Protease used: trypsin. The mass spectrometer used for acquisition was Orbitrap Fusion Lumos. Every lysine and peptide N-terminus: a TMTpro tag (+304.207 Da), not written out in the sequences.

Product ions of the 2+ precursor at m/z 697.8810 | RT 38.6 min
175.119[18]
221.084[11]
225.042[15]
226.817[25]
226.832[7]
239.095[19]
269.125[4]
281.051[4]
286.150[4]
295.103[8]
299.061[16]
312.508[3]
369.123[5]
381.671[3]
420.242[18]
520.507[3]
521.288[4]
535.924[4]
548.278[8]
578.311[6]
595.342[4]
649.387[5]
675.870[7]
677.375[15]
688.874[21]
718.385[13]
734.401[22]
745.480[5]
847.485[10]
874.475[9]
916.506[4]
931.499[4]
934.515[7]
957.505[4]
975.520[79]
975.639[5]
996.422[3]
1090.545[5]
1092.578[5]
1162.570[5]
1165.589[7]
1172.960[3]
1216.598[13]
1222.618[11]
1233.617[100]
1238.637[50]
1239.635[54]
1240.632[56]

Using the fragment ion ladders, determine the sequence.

Precursor m/z 697.8810, charge 2+, neutral mass 1393.747 Da.

y ladder from the C-terminus, baseline water + proton = 19.018:
y1 175.119: +156.101 = R
y(n) 548.278: +373.159 = residues not identified by this step
y(n) 718.385: +170.107 = a mass that would fit A + V, or G + L/I
y(n) 874.475: +156.090 = a mass that would fit R, or G + V
y(n) 975.520: +101.045 = T
The gap from the last y ion to the whole peptide (MH+) is 419.23, which corresponds to D with the terminal +304.21

b fragments, read from the N-terminus, starting with one proton (1.007):
b1 420.242: +419.235 = D with the terminal +304.21
b2 521.288: +101.046 = T
b3 578.311: +57.023 = G
b4 677.375: +99.064 = V
b5 734.401: +57.026 = G
b6 847.485: +113.084 = L/I
b7 934.515: +87.030 = S
b9 1092.578: +158.063 = a mass that would fit A + S, or G + T
Whole peptide (MH+, less water) minus the last b ion: 284.17 = a mass that would fit Q + R

b 1092.578 plus y 175.119 differs from the neutral mass plus two protons by 128.06 = Q

These steps get as far as DTGVGLS(158.063 Da)QR, leaving the gaps open. L stands for leucine or isoleucine, which have the same mass.

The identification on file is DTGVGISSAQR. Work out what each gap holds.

The gap of 158.063 is SA, calculated 158.069.
Calculated mass 1393.749 Da; observed 1393.747 Da.

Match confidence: 0.99
Fragment matches: 175.119 [y1], 286.150 [y2-NH3], 420.242 [b1], 521.288 [b2], 548.278 [y5], 578.311 [b3], 649.387 [a4], 677.375 [b4], 688.874 [parent-H2O^2], 718.385 [y7], 734.401 [b5], 847.485 [b6], 874.475 [y9], 916.506 [b7-H2O], 934.515 [b7], 957.505 [y10-H2O], 975.520 [y10], 1092.578 [b9]